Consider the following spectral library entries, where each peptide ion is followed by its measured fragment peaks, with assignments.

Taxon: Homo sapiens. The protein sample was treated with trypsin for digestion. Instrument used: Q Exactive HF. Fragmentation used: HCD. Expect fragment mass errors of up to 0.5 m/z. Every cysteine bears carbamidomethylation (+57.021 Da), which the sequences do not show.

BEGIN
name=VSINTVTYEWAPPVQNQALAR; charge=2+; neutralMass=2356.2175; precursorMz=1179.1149
|ProductMz|rel. int.|label|
|:-:|:-:|:-:|
|138.21|29||
|159.09|30||
|173.06|48||
|175.17|63|y1+|
|198.13|69||
|201.25|33||
|216.11|49||
|228.17|30|y2-H2O+|
|270.18|33||
|282.16|52|b3-H2O+|
|284.14|31||
|294.24|29||
|297.28|53||
|311.13|54||
|315.16|43||
|329.24|31||
|354.16|34||
|359.26|42|y3+|
|366.14|26||
|380.19|38||
|381.19|37||
|394.29|39||
|398.06|109||
|414.26|33|b4+|
|416.23|38||
|422.31|46||
|438.21|28||
|452.12|39||
|456.18|29||
|470.25|45||
|479.20|58||
|480.28|27||
|497.25|86|b5-H2O+|
|536.26|26||
|547.54|36||
|558.23|40|y5+|
|562.31|39||
|580.25|52||
|596.41|29|b6-H2O+|
|625.34|29||
|647.34|31||
|655.37|31|y6-NH3+|
|664.33|37||
|672.38|37|y6+|
|735.47|52||
|743.36|28||
|782.70|25||
|800.45|39|y7+|
|820.71|26||
|848.46|60||
|919.42|63||
|937.47|34||
|945.53|26||
|996.62|38|y9+|
|1075.58|38|y10-H2O+|
|1076.54|167|y10-NH3+|
|1077.53|52|y10-NH3+ isotope|
|1093.58|999|y10+|
|1094.67|250|y10+ isotope|
|1164.59|269|y11+|
|1165.67|65|y11+ isotope|
|1350.69|218|y12+|
|1351.64|87|y12+ isotope|
|1479.74|88|y13+|
END
Confidence in the match: 99%

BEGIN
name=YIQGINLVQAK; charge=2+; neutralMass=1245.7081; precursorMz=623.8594
|ProductMz|rel. int.|label|
|:-:|:-:|:-:|
|129.10|229|y1-H2O+|
|136.11|999||
|143.21|92||
|147.14|148|y1+|
|149.08|89||
|157.11|131||
|175.09|115||
|185.19|93||
|186.10|84||
|187.16|100||
|200.19|133||
|218.25|191|y2+|
|221.13|376||
|225.13|287||
|228.17|226||
|232.17|192||
|239.12|128||
|242.20|89||
|249.17|992|a2+|
|252.14|206||
|253.19|131||
|254.21|96||
|277.28|142|b2+|
|284.15|102||
|285.10|198||
|295.14|126||
|299.11|210||
|300.12|149||
|308.22|90||
|327.20|132||
|328.18|192|y3-H2O+|
|329.18|284|y3-NH3+|
|339.09|91||
|341.22|133||
|342.18|87||
|346.16|321|y3+|
|367.16|86||
|369.12|115||
|396.19|173||
|398.20|119||
|405.24|90|b3+|
|413.26|83||
|445.27|306|y4+|
|476.83|350||
|480.12|85||
|495.24|105||
|497.38|133||
|508.33|100||
|509.30|374||
|526.15|97||
|558.27|172|y5+ or b5-NH3+|
|573.34|90||
|591.52|124||
|607.32|103||
|608.31|115||
|619.37|94||
|672.38|281|y6+|
|785.54|98|y7+|
|825.51|88|y8-NH3+|
|842.53|374|y8+|
|922.49|416||
|923.52|81||
|953.58|213|y9-NH3+|
|970.56|178|y9+|
END
Confidence in the match: 99%